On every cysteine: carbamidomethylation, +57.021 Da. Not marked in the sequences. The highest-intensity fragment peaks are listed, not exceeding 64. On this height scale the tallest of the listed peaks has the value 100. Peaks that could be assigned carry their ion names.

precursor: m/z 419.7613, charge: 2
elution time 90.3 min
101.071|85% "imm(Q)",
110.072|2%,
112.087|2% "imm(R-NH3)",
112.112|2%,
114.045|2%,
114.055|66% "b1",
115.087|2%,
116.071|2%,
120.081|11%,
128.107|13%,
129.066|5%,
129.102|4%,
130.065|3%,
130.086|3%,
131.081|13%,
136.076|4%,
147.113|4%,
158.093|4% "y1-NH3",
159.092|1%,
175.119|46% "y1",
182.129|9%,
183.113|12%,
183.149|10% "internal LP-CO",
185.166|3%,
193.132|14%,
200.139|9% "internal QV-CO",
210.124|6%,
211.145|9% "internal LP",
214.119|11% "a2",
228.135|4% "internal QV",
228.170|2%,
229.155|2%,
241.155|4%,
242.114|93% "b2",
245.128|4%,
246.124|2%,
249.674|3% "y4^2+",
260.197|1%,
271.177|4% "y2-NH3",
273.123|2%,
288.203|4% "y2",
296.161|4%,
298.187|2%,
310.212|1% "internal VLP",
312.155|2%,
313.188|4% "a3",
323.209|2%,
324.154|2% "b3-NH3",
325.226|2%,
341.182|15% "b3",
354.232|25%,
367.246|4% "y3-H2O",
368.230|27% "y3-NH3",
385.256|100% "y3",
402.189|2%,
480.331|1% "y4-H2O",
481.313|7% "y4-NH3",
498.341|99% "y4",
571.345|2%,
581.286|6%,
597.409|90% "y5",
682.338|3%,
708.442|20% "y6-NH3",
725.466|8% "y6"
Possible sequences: {"(ac)-AQVLPIR": 0.99}
Mods: acetylation on the N-terminus | Formula: C38H67N11O10 | Error: +1.0 ppm | Intensity explained: 80% | Backbone bonds with an ion: 6 of 6 | Measured neutral mass: 837.508 Da

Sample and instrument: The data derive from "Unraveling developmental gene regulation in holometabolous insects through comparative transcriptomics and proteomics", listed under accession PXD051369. The biological source of the sample is Bombyx mori. Sample conditions: material: whole animal; time: egg, freshly laid (white); stage: egg. Proteins were cut into peptides with trypsin. Fragment spectra were generated by HCD and measured on Orbitrap Exploris 480.